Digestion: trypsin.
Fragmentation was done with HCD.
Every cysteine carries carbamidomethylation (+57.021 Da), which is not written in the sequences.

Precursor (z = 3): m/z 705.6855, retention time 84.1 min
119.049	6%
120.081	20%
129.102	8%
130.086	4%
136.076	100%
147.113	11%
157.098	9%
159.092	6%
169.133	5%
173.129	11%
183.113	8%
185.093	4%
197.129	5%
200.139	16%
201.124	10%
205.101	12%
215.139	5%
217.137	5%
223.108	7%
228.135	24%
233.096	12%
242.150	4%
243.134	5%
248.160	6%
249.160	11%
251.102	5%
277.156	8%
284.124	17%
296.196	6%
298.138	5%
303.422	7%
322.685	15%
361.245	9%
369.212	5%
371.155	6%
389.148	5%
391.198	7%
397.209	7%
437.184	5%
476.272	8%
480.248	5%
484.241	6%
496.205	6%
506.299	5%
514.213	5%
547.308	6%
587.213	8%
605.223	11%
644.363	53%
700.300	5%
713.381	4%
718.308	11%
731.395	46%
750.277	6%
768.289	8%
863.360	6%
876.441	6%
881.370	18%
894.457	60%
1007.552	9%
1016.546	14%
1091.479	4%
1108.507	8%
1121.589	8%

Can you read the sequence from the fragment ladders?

Precursor m/z 705.6855 at 3+ works out to 2114.035 Da neutral mass.

y ladder, starting at 19.018 for water plus a proton, read from the C-terminus:
y1 147.113: +128.095 = K
y2 248.160: +101.047 = T
y3 361.245: +113.085 = L/I
y4 476.272: +115.027 = D
y5 547.308: +71.036 = A
y6 644.363: +97.055 = P
y7 731.395: +87.032 = S
y8 894.457: +163.062 = Y
y9 1007.552: +113.095 = L/I
y10 1121.589: +114.037 = N
Final y -> MH+: 993.45 = an unread stretch

We read the b series from the N-terminus, starting from a proton (1.007):
b2 201.124: +200.117 = a mass that would fit L/I + S, or T + V
b 605.223: +404.099 = an unread stretch
b 718.308: +113.085 = L/I
b 881.370: +163.062 = Y
b 1108.507: +227.137 = a mass that would fit A + R, or L/I + N, or Q + V

The complement of y 1121.589 lies 113.09 from b 881.370: L/I

Partial sequence: [gap 200.117][gap 404.099]LYLNLYSPADLTK. Read L as L or I.

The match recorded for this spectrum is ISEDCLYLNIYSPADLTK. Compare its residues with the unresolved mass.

200.117 Da is IS, whose residues add up to 200.116.
404.099 Da is EDC[Carbamidomethyl], whose residues add up to 404.100.
Peptide mass: 2114.024 Da (calculated).

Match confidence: confident
Labelled peaks:
y1-H2O+	129.102
y1-NH3+	130.086
Y immonium	136.076
y1+	147.113
internal-SP-CO	157.098
a2+	173.129
b2-H2O+	183.113
internal-SP	185.093
internal-LT-H2O	197.129
internal-LN-CO	200.139
b2+	201.124
internal-LT	215.139
internal-YS-CO	223.108
internal-LN	228.135
y2+	248.160
internal-LY-CO	249.160
internal-YS	251.102
internal-LY	277.156
internal-PAD	284.124
y6++	322.685
y3+	361.245
internal-SPAD	371.155
internal-DCL	389.148
internal-YLN	391.198
internal-PADL	397.209
internal-CLY	437.184
y4+	476.272
y5+	547.308
b5-H2O+	587.213
b5+	605.223
y6+	644.363
b6-H2O+	700.300
y7-H2O+	713.381
b6+	718.308
y7+	731.395
b7-H2O+	863.360
y8-H2O+	876.441
b7+	881.370
y8+	894.457
y9+	1007.552
b9-NH3+	1091.479
b9+	1108.507
y10+	1121.589